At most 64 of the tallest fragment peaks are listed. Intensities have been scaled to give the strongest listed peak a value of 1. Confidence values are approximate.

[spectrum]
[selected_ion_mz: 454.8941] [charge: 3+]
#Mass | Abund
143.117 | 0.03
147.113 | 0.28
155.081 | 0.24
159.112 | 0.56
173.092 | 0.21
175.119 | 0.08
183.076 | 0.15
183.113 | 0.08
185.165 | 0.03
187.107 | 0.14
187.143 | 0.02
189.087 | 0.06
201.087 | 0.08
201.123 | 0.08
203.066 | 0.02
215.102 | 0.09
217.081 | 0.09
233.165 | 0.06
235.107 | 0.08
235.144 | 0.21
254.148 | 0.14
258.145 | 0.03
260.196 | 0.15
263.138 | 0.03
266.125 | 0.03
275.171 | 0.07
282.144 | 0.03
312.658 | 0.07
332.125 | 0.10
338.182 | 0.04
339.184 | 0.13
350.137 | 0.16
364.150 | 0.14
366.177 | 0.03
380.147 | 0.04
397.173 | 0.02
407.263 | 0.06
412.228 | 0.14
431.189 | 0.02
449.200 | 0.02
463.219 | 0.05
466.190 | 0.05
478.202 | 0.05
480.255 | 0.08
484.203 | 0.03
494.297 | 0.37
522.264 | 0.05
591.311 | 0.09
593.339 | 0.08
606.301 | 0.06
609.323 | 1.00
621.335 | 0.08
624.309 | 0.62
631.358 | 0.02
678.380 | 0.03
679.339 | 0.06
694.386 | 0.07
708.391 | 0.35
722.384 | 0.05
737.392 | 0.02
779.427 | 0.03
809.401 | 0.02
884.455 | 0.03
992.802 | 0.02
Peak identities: 147.113 [y1 +K] | 275.171 [y2 +Q] | 412.228 [y3 +H] | 624.309 [y5 +PD] | 312.658 [y5(2+)] | 737.392 [y6 +I] | 884.455 [y7 +F] | 263.138 [b2 +VY] | 258.145 [y2-NH3] | 606.301 [y5-H2O] | 235.144 [a2] | 364.150 [internal TDF] | 380.147 [internal YTD] | 478.202 [internal PDHQ]
First choice: VYTDFIPDHQK
Posterior probability: 0.99
Modifications: none
Molecular formula: C63H91N15O19
Precursor mass error: -0.8 ppm
Matched intensity: 24%
Bonds covered: 7 of 10
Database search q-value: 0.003
From protein: Methylcrotonoyl-CoA carboxylase subunit alpha, mitochondrial (mccc-1, O45430)
Organism: Caenorhabditis elegans
Neutral mass: 1361.660 Da
Termini: one end was not made by the enzyme

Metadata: The sample under study is from Caenorhabditis elegans. Protein cleavage by trypsin. The spectra were recorded on Q Exactive. Charge deconvolution was applied to those fragments whose charge was readable.